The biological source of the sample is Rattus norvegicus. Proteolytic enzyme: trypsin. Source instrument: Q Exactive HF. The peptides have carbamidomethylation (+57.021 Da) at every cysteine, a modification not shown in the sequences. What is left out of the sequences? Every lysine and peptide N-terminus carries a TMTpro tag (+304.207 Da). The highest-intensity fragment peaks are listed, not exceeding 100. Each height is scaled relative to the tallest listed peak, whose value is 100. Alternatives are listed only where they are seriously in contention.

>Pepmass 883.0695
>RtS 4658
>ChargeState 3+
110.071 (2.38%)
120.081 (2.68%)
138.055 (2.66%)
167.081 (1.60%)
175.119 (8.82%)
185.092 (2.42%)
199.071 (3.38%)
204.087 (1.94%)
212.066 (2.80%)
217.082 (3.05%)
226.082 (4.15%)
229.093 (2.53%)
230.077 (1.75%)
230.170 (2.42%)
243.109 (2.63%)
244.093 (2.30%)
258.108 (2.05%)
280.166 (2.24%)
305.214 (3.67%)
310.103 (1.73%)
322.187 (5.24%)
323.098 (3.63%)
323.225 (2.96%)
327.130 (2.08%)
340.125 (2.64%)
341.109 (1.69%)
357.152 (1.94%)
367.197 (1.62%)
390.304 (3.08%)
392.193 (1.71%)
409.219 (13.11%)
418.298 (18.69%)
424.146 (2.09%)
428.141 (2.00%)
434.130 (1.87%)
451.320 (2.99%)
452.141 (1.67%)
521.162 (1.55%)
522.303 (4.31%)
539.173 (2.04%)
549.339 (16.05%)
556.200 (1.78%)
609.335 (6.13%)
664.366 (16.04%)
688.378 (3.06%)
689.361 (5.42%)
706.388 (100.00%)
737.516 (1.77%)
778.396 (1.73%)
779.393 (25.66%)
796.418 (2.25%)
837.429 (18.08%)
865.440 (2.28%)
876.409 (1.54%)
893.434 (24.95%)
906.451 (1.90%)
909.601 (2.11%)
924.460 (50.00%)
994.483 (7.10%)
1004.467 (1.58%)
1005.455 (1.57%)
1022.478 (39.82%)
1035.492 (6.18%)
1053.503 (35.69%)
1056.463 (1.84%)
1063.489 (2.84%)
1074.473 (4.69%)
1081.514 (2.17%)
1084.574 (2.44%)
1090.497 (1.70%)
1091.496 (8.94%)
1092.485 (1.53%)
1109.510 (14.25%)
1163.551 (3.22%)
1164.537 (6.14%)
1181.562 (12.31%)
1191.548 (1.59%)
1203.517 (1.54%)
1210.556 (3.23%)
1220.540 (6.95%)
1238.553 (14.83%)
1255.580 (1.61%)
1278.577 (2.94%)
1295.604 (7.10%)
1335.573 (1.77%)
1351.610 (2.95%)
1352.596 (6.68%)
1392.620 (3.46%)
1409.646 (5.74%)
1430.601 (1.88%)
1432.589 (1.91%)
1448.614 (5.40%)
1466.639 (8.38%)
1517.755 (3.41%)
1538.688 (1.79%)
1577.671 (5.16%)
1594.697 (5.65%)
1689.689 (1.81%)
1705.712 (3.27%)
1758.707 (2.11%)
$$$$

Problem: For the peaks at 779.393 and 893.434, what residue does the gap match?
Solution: With a residue mass of 114.043, asparagine (N) matches the gap of 114.041.

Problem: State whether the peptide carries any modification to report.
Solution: No, none to report.

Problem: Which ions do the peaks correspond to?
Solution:
m/z 175.119: y1 +R
m/z 322.187: y2 +F
m/z 409.219: y3 +S
m/z 522.303: y4 +L
m/z 609.335: y5 +S
m/z 706.388: y6 +P
m/z 837.429: y7 +M
m/z 924.460: y8 +S
m/z 1053.503: y9 +E
m/z 1181.562: y10 +Q
m/z 1295.604: y11 +N
m/z 1409.646: y12 +N
m/z 1538.688: y13 +E
m/z 418.298: b1 +L
m/z 549.339: b2 +M
m/z 664.366: b3 +D
m/z 779.393: b4 +D
m/z 893.434: b5 +N
m/z 1022.478: b6 +E
m/z 1109.510: b7 +S
m/z 1238.553: b8 +E
m/z 1352.596: b9 +N
m/z 1466.639: b10 +N
m/z 1594.697: b11 +Q
m/z 392.193: y3-NH3
m/z 688.378: y6-H2O
m/z 689.361: y6-NH3
m/z 906.451: y8-H2O
m/z 1035.492: y9-H2O
m/z 1163.551: y10-H2O
m/z 1164.537: y10-NH3
m/z 1278.577: y11-NH3
m/z 1392.620: y12-NH3
m/z 876.409: b5-NH3
m/z 1004.467: b6-H2O
m/z 1005.455: b6-NH3
m/z 1091.496: b7-H2O
m/z 1092.485: b7-NH3
m/z 1220.540: b8-H2O
m/z 1335.573: b9-NH3
m/z 1577.671: b11-NH3
m/z 390.304: a1
m/z 865.440: a5
m/z 994.483: a6
m/z 1081.514: a7
m/z 1210.556: a8
m/z 167.081: int. PS-H2O
m/z 185.092: int. PS
m/z 199.071: int. ES-H2O
m/z 217.082: int. ES
m/z 226.082: int. NE-H2O
m/z 229.093: int. NN
m/z 230.077: int. DN
m/z 243.109: int. NQ
m/z 244.093: int. NE
m/z 258.108: int. QE
m/z 357.152: int. NNQ
m/z 120.081: imm(F)
m/z 305.214: cleaved tag

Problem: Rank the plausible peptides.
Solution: LMDDNESENNQESMPSLSFR - 0.99

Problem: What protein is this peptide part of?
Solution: A-type voltage-gated potassium channel KCND3 (Kcnd3, Q62897), residues 147 to 166.

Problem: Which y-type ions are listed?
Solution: y1, y2, y3, y4, y5, y6, y7, y8, y9, y10, y11, y12 and y13.

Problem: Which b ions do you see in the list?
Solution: b1, b2, b3, b4, b5, b6, b7, b8, b9, b10 and b11.